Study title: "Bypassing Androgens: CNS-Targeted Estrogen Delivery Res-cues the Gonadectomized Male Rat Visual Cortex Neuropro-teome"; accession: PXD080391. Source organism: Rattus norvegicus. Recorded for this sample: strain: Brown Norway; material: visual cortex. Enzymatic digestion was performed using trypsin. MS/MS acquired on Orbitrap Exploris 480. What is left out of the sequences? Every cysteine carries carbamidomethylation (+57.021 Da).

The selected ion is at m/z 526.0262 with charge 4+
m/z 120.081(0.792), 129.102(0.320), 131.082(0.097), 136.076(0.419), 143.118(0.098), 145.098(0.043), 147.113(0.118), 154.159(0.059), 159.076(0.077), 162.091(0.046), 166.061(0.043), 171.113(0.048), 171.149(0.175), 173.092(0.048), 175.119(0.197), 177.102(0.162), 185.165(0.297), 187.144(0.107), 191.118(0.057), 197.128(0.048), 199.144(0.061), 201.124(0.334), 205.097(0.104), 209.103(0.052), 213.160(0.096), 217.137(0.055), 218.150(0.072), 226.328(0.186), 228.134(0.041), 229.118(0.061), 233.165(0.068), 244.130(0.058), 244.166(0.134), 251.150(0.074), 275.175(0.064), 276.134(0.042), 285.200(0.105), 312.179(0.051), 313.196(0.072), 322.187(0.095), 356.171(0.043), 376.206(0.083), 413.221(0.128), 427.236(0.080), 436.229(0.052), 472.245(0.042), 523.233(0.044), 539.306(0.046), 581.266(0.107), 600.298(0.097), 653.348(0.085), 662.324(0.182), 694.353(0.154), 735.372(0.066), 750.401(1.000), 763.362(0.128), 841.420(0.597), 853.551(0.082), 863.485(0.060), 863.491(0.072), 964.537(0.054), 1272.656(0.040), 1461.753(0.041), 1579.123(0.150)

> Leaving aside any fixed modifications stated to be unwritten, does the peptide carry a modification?
No modifications to list.

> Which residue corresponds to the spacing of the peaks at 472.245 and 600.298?
The gap equals 128.053 and corresponds to glutamine (Q), which has a residue mass of 128.059.

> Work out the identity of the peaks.
imm. F (120.081) | imm. Y (136.076) | internal AT-28 (145.098) | internal AT (173.092) | y1 (175.119) | internal GF-28 (177.102) | a2 (201.124) | internal GF (205.097) | internal QV (228.134) | b2 (229.118) | internal DK (244.130) | internal GFA (276.134) | y2 (312.179) | b4 (472.245) | y4 (539.306) | b5 (600.298) | y5 (653.348) | a6 (735.372) | y6 (750.401) | b6 (763.362) | y7 (863.485) | y8 (964.537)

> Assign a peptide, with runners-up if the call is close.
DIDKQYVGFATLPNQVHR
Match confidence: secure
Other possibilities: -